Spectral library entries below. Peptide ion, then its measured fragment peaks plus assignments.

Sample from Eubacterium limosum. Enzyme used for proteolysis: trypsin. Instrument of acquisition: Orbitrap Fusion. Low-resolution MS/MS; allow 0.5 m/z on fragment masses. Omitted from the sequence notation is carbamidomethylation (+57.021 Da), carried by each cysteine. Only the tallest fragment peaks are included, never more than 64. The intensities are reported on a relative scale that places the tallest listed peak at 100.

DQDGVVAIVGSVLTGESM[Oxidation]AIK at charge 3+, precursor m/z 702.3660
331.18 (10) y3 or a3
478.34 (12) y4
483.53 (14)
561.95 (47) b12-H2O++
565.29 (13) y5
570.85 (12) b12++
593.35 (41)
594.28 (12)
596.29 (11)
614.28 (17) b6
617.45 (12)
623.34 (11)
627.21 (29)
631.03 (10)
650.00 (26)
658.37 (10)
666.26 (10)
666.94 (10)
667.58 (13)
669.25 (14)
675.86 (31)
677.98 (71) b14++
679.22 (23)
681.17 (16)
682.40 (15)
684.40 (47)
685.34 (43)
690.92 (24)
693.60 (87)
694.53 (22)
695.31 (15)
695.98 (10)
718.55 (10)
746.49 (11) y15++
751.38 (63) y7
752.38 (31) y7 isotope
787.16 (13)
788.21 (12)
798.39 (21) b8
799.29 (15)
804.04 (10)
806.09 (11)
817.59 (17)
832.38 (10)
839.73 (10)
852.45 (30) y8
853.40 (10) y8 isotope
879.38 (14)
897.59 (17) b9
898.44 (11) b9 isotope
923.16 (62)
924.11 (33)
931.66 (22) y19++
939.16 (34)
939.92 (47)
946.52 (36)
947.57 (20)
965.48 (41) y9
966.41 (12) y9 isotope
970.91 (14)
972.11 (13)
980.08 (100) b20++
980.86 (29)
1140.51 (12) b12
Certainty: 99%

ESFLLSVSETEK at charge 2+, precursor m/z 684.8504
346.29 (8) b3-H2O
359.20 (6) y3-H2O
377.36 (9) y3
430.24 (9)
458.47 (18)
459.33 (29) b4-H2O
460.40 (9) b4-H2O isotope
477.14 (12)
506.34 (9) y4
545.39 (10)
555.40 (9)
557.89 (7)
563.60 (10)
572.31 (33) b5-H2O
573.49 (11) b5-H2O isotope
577.69 (6)
590.46 (16) b5
592.02 (7)
593.38 (46) y5
594.32 (8) y5 isotope
617.31 (9)
632.59 (19)
638.34 (6)
641.15 (10)
641.81 (6)
644.04 (7)
645.37 (16)
650.18 (14)
653.01 (9)
654.16 (8)
658.33 (32)
659.35 (61) b6-H2O
660.40 (13) b6-H2O isotope
663.77 (7)
666.64 (30)
667.31 (24)
668.23 (22)
671.62 (8)
672.53 (12)
676.04 (57) parent-H2O++
676.94 (42)
679.05 (6)
692.47 (19) y6
693.42 (7) y6 isotope
699.42 (13)
740.55 (16)
741.42 (7)
758.43 (13) b7-H2O
779.47 (100) y7
780.51 (36) y7 isotope
824.63 (8)
863.57 (6) b8
878.26 (7)
892.52 (40) y8
893.56 (25) y8 isotope
894.33 (7)
913.49 (9)
914.70 (12)
939.70 (6)
943.42 (7)
956.76 (8)
992.59 (12) b9
1005.63 (9) y9
1127.58 (10)
Certainty: 99%